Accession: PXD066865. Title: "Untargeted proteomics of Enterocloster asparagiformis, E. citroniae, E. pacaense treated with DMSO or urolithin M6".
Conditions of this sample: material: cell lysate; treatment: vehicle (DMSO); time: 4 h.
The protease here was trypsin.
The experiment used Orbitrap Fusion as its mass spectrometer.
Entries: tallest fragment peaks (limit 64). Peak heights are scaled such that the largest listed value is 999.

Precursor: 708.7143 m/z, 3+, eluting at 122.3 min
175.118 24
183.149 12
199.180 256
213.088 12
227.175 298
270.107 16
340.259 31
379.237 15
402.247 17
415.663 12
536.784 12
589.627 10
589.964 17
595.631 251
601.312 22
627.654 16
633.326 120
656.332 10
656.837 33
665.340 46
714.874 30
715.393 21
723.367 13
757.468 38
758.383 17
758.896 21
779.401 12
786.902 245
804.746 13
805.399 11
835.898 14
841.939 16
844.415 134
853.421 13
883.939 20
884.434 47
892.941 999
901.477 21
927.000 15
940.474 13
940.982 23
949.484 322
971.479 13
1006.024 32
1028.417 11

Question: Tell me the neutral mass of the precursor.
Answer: Applying (m/z − 1.00728) × 3 yields 2123.121 Da.

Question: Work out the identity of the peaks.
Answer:
892.941 → y16^2
949.484 → y17^2
227.175 → b2
199.180 → a2
595.631 → y16^3
786.902 → y14^2
844.415 → y15^2
633.326 → y17^3
884.434 → y16-NH3^2
665.340 → y11^2
757.468 → y6
1006.024 → y18^2
340.259 → b3
714.874 → y12^2
175.118 → y1
940.982 → y17-H2O^2 iso1
601.312 → y10^2
883.939 → y16-H2O^2
758.383 → y13^2
270.107 → PDG internal
379.237 → y6^2
835.898 → y15-NH3^2
940.474 → y17-H2O^2
536.784 → y9^2
213.088 → PD internal
656.332 → y11-H2O^2

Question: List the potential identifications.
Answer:
1. IILPDGSVQEAEDELRAIR - secure